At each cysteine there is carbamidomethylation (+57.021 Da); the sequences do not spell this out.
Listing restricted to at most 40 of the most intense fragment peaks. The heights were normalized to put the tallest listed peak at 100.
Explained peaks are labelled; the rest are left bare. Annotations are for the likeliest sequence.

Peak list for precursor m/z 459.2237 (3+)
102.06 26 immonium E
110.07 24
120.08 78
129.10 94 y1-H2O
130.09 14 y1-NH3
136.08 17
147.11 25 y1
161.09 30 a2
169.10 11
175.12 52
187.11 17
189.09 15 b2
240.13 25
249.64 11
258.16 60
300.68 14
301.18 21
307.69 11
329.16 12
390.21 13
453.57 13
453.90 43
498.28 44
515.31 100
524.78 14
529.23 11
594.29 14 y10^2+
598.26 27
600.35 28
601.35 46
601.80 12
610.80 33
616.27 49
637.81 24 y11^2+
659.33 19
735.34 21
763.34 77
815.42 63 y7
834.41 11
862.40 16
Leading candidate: TSDEKPVDDIEK (90%)
Chemical formula: C57H94N14O25
Error: -1.6 ppm
Share of listed intensity explained: 25%
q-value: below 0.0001
Source protein: Large ribosomal subunit protein uL1m (Mrpl1, Q99N96)
Protein's organism: Mus musculus
Neutral mass: 1374.649 Da

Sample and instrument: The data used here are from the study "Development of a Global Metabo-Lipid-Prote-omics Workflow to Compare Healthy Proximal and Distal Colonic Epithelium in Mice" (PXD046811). The sample comes from Mus musculus. The sample: genotype: wild type; health: healthy. Enzyme used for proteolysis: trypsin. Instrument = Q Exactive HF-X; fragmentation = HCD.